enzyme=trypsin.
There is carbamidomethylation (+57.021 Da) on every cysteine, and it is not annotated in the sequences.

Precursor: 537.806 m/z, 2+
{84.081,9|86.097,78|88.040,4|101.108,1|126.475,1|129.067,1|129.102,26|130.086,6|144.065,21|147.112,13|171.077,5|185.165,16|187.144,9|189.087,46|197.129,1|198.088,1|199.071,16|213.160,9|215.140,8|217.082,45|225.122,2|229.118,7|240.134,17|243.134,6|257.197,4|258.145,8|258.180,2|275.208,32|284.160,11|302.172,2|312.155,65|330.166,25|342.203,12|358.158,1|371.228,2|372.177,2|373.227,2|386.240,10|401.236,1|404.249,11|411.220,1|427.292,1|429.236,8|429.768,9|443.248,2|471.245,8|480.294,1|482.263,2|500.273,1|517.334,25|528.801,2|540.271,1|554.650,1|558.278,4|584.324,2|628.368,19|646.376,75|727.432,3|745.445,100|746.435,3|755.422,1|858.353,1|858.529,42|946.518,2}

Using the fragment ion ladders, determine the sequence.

Precursor: m/z 537.806; charge: 2+; neutral mass: 1073.597 Da.

y-ion series, C-terminus onward, starting at 19.018 (water plus a proton):
y1 147.112: +128.094 = K
y2 275.208: +128.096 = K
y3 404.249: +129.041 = E
y4 517.334: +113.085 = L/I
y5 646.376: +129.042 = E
y6 745.445: +99.069 = V
y7 858.529: +113.084 = L/I
From the final y ion to the full peptide (MH+): 216.08 = a gap that could be D + T, or E + S

Here is the b series, read from the N-terminus and starting from a proton (1.007):
b2 217.082: +216.075 = a gap that could be D + T, or E + S
b3 330.166: +113.084 = L/I
b4 429.236: +99.070 = V
b5 558.278: +129.042 = E

Result: (216.075 Da)LVELEKK, incomplete where a mass is shown. Leu and Ile weigh the same, so both are written L.

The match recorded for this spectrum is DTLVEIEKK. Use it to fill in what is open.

DT weighs 216.075, for the gap of 216.075.
Its calculated mass is 1073.597 Da, and the precursor gives 1073.597.

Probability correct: 0.99
Labelled peaks: K-NH3 immonium at 84.08, L/I immonium at 86.10, a1 at 88.04, K immonium at 101.11, y1-H2O at 129.10, y1-NH3 at 130.09, y1 at 147.11, int(LV-CO) at 185.17, int(TL-CO) at 187.14, a2 at 189.09, int(TL-H2O) at 197.13, b2-H2O at 199.07, int(LV) at 213.16, int(TL) at 215.14, b2 at 217.08, int(EI-H2O) at 225.12, int(VE) at 229.12, int(EK-H2O) at 240.13, int(EI) at 243.13, y2-H2O at 257.20, int(EK) at 258.15, y2-NH3 at 258.18, y2 at 275.21, a3 at 302.17, b3-H2O at 312.16, b3 at 330.17, int(LVE) at 342.20, int(IEK) at 371.23, int(EIE) at 372.18, y6^2 at 373.23, y3-H2O at 386.24, a4 at 401.24, y3 at 404.25, b4-H2O at 411.22, b4 at 429.24, y7^2 at 429.77, int(TLVE) at 443.25, int(VEIE) at 471.25, y8^2 at 480.29, int(EIEK) at 500.27, y4 at 517.33, prec-H2O^2 at 528.80, b5-H2O at 540.27, b5 at 558.28, y5-H2O at 628.37, y5 at 646.38, y6-H2O at 727.43, y6 at 745.45, y7 at 858.53